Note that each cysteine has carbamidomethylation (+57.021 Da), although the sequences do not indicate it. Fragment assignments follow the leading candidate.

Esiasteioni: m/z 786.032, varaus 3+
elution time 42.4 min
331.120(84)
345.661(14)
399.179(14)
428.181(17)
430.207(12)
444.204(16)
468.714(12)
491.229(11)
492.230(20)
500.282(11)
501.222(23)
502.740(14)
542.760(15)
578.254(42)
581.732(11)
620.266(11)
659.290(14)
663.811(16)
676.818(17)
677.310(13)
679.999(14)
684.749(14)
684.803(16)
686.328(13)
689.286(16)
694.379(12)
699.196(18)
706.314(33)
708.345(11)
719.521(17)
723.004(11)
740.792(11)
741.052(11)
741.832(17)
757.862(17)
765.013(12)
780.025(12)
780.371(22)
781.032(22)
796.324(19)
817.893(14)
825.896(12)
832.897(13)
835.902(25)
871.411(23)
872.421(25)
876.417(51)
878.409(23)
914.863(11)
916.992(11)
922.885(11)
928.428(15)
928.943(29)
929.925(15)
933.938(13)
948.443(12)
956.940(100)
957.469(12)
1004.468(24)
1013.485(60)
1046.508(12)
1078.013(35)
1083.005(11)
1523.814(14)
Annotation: b3 at 331.120, y8-NH3^2 at 430.207, b4 at 444.204, y4 at 491.229, b5 at 501.222, y9^2 at 502.740, y5 at 578.254, b12^2 at 620.266, b13^2 at 676.818, y6-NH3 at 689.286, y6 at 706.314, p-H2O^3 at 780.025, p-NH3^3 at 780.371, b16^2 at 825.896, y8 at 876.417, y17^2 at 928.428, y18-NH3^2 at 948.443, y18^2 at 956.940, y9 at 1004.468, y19^2 at 1013.485, y20^2 at 1078.013
Top hit: SNELGDAGVHCVLQGLQSPSCK
Est. probability: 90%
Chemical formula: C96H158N30O35S2
Explained intensity: 49%
Bonds covered: 10 of 21
Observed mass: 2355.074 Da
Order not shown by the fragments: S1-N2, D6-V12, G15-L16, P19-K22

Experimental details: Sample details: organism: Macaca fascicularis; material: sperm. The digest was prepared with trypsin. For these measurements the instrument was timsTOF Pro.